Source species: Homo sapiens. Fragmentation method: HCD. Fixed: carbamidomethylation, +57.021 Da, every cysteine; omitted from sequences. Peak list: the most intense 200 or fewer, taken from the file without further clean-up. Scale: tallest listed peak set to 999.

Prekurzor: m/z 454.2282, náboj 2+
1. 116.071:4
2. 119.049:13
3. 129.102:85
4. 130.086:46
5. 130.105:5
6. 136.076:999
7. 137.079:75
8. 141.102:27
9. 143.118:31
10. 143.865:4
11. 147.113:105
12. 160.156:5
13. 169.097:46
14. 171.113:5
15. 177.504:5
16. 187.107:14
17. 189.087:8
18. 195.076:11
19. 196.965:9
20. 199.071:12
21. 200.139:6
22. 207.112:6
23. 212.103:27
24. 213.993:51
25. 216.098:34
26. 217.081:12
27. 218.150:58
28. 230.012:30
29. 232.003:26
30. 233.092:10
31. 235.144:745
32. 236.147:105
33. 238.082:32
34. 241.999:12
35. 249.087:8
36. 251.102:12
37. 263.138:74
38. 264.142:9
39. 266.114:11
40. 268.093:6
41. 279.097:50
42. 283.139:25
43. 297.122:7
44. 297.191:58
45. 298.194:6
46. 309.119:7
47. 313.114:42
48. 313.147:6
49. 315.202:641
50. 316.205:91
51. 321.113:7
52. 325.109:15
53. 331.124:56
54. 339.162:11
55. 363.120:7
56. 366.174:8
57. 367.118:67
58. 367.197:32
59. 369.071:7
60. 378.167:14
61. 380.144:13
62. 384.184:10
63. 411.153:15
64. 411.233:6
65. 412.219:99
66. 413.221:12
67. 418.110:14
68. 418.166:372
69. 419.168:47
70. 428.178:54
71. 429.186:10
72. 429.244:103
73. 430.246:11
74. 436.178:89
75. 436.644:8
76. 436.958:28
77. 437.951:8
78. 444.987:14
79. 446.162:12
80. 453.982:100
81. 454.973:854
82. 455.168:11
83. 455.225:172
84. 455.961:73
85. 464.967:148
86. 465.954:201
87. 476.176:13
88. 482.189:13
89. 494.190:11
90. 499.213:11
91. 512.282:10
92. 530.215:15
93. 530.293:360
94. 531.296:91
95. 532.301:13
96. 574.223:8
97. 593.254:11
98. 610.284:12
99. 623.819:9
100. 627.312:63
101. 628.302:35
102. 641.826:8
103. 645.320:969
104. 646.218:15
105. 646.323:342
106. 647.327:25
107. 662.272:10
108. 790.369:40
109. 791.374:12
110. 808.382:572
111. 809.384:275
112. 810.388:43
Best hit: VYDTNPAK, probability 99%
Mods: none | Calculated mass: 906.4447 Da | Precursor error: -3.1 ppm | Share of listed intensity explained: 70% | Protein: Glycolipid transfer protein (GLTP, Q9NZD2) | Position in protein: 59-66 | Taxon: Homo sapiens | Neutral mass: 906.442 Da | Residues whose order the peaks leave open: none
Peak labels: 147.113 -> y1 +K, 218.150 -> y2 +A, 315.202 -> y3 +P, 429.244 -> y4 +N, 530.293 -> y5 +T, 645.320 -> y6 +D, 808.382 -> y7 +Y, 263.138 -> b2 +VY, 378.167 -> b3 +D, 593.254 -> b5 +TN, 129.102 -> y1-H2O, 130.086 -> y1-NH3, 200.139 -> y2-H2O, 297.191 -> y3-H2O, 411.233 -> y4-H2O, 412.219 -> y4-NH3, 512.282 -> y5-H2O, 627.312 -> y6-H2O, 790.369 -> y7-H2O, 235.144 -> a2, 141.102 -> int. PA-CO, 169.097 -> int. PA, 189.087 -> int. DT-CO, 199.071 -> int. DT-H2O, 212.103 -> int. NP, 216.098 -> int. TN, 217.081 -> int. DT, 251.102 -> int. YD-CO, 279.097 -> int. YD, 283.139 -> int. NPA, 313.114 -> int. DTN-H2O, 331.124 -> int. DTN, 380.144 -> int. YDT, 384.184 -> int. TNPA, 428.178 -> int. DTNP, 494.190 -> int. YDTN, 136.076 -> immonium Y, 130.105 -> y1-H2O isotope, 137.079 -> immonium Y isotope, 236.147 -> a2 isotope, 264.142 -> b2 isotope, 298.194 -> y3-H2O isotope, 316.205 -> y3 isotope, 413.221 -> y4-NH3 isotope, 430.246 -> y4 isotope, 531.296 -> y5 isotope, 532.301 -> y5 2nd isotope, 646.323 -> y6 isotope, 647.327 -> y6 2nd isotope, 791.374 -> y7-H2O isotope, 809.384 -> y7 isotope, 810.388 -> y7 2nd isotope